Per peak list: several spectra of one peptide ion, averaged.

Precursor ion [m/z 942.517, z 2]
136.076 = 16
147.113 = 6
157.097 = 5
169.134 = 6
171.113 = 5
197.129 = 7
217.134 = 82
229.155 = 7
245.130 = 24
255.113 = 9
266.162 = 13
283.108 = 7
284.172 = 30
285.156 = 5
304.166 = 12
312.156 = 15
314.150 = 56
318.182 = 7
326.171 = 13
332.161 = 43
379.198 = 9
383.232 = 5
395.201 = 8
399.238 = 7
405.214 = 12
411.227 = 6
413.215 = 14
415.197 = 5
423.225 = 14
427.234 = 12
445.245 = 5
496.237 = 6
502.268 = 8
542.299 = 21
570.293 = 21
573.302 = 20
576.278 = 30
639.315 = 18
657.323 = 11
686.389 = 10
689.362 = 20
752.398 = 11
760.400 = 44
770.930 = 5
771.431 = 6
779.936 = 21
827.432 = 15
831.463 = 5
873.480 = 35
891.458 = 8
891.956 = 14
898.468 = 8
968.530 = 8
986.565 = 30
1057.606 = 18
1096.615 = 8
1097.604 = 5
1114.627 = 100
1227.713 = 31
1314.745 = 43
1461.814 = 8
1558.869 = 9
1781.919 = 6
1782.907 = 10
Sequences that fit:
1. E(-18.01)ITPFSLGALIALYEHK, probability 0.99
Modifications: cyclisation to pyroglutamate on E1; Molecular formula: C90H138N20O24; Calculated monoisotopic mass: 1883.0193 Da; Intensity explained: 83%; From protein: Glucose-6-phosphate isomerase (pgi, P0A6T1); Residues: 476-492; Taxon: Escherichia coli
Explained peaks: 136.076 = imm(Y); 147.113 = y1; 171.113 = internal LG; 197.129 = a2; 217.134 = internal PF-CO; 245.130 = internal PF; 266.162 = y2-H2O; 284.172 = y2; 314.150 = internal PFS-H2O; 326.171 = b3; 332.161 = internal PFS; 395.201 = y3-H2O; 405.214 = b4-H2O; 413.215 = y3; 423.225 = b4; 445.245 = internal PFSL; 502.268 = internal PFSLG; 542.299 = a5; 570.293 = b5; 573.302 = internal PFSLGA; 576.278 = y4; 639.315 = b6-H2O; 657.323 = b6; 689.362 = y5; 752.398 = b7-H2O; 760.400 = y6; 770.930 = y14-H2O++; 771.431 = y14-NH3++; 779.936 = y14++; 827.432 = b8; 873.480 = y7; 898.468 = b9; 986.565 = y8; 1057.606 = y9; 1096.615 = y10-H2O; 1097.604 = y10-NH3; 1114.627 = y10; 1227.713 = y11; 1314.745 = y12; 1461.814 = y13; 1558.869 = y14

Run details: Sample source (organism): Escherichia coli. The fragments were produced by HCD.